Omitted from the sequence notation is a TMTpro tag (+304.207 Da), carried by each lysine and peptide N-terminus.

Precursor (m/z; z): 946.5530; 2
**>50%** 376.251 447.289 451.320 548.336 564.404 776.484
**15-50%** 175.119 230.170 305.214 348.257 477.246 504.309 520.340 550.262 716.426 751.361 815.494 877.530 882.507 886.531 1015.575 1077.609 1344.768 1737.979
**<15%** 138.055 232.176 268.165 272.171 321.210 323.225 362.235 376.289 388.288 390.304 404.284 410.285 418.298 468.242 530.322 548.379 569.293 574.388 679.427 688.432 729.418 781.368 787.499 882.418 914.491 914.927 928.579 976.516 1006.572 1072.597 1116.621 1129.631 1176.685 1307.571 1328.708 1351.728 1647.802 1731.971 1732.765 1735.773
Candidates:
  AATPAVAETPDIK - high, 99%
Precursor error: +0.1 ppm
Intensity explained: 66%
Bond coverage: 11 of 12
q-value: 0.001
Protein match: Small ribosomal subunit protein uS7 (Rps5, P97461)
Protein positions: 6-18
Organism: Mus musculus
Order not shown by the fragments: P4-A5
Fragment annotation:
  776.48 y4
  548.34 b3
  447.29 b2
  376.25 b1
  564.40 y2
  451.32 y1
  305.21 cleaved tag
  1344.77 y10
  716.43 b5
  815.49 b6
  1077.61 y7
  877.53 y5
  348.26 a1
  886.53 b7
  1015.58 b8
  520.34 a3
  1116.62 b9
  1006.57 y6
  530.32 b3-18
  787.50 a6
  679.43 y3
  1328.71 b11
  268.17 int PAV
  569.29 int PAVAET
  688.43 a5
  1176.69 y8
  468.24 int PAVAE

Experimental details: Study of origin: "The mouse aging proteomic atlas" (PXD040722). The biological source of the sample is Mus musculus. Conditions of this sample: strain: C57BL/6J; genotype: wild type; mixed in run: ages 6, 15, 24 and 30 months. Enzymatic digestion was performed using trypsin. The instrument was Orbitrap Fusion Lumos.